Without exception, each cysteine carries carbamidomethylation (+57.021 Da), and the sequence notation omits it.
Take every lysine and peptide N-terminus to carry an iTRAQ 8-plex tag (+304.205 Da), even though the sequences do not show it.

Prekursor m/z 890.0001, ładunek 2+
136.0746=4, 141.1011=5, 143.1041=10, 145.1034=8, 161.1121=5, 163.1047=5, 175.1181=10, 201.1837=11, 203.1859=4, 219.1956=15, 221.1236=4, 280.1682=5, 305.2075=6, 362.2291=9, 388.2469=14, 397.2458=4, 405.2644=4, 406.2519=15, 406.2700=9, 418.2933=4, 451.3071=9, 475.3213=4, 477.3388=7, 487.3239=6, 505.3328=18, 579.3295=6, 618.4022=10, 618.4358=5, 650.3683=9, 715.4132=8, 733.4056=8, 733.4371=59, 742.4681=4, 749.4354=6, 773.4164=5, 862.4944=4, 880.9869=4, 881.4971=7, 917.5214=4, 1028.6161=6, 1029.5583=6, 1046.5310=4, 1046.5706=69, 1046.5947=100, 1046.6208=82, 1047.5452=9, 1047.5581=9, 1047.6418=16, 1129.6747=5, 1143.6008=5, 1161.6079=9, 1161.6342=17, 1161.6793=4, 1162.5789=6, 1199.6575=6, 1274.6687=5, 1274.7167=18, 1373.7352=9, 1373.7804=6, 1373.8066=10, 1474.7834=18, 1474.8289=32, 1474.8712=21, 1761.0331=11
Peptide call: TVIDPSLVAGFTVR (0.99)
Modified residues: only the fixed ones
Formula: C74[13C]7H135N20[15N]O23
Calculated mass: 1778.0245 Da
Error: -21.8 ppm
Matched intensity: 42%
Backbone bonds with an ion: 9 of 13
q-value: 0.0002
Residues the ladder does not order: P5-S6, G10-V13
Peak identities: 1046.5947: y(10), 733.4371: b(4), 505.3328: b(2), 1274.7167: y(12), 1161.6342: y(11), 406.2519: b(1), 175.1181: y(1), 618.4022: b(3), 650.3683: y(6), 715.4132: b(4)-H2O, 881.4971: precursor-NH3++, 477.3388: a(2), 487.3239: b(2)-H2O, 1373.7804: y(13), 749.4354: y(7), 1028.6161: y(10)-H2O, 305.2075: cleaved tag, 579.3295: y(5), 1029.5583: y(10)-NH3, 1129.6747: b(8), 1143.6008: y(11)-H2O, 917.5214: b(6), 880.9869: precursor-H2O++, 397.2458: PSLV internal, 862.4944: y(8)

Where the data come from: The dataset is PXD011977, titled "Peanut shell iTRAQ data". Species sampled: Arachis hypogaea. Conditions of this sample: run type: fraction series; material: shell; extract: high-pH reversed-phase peptide fraction; itraq channels: mixed treatment conditions. Peptides were produced with trypsin as the protease. Instrument used: TripleTOF 5600.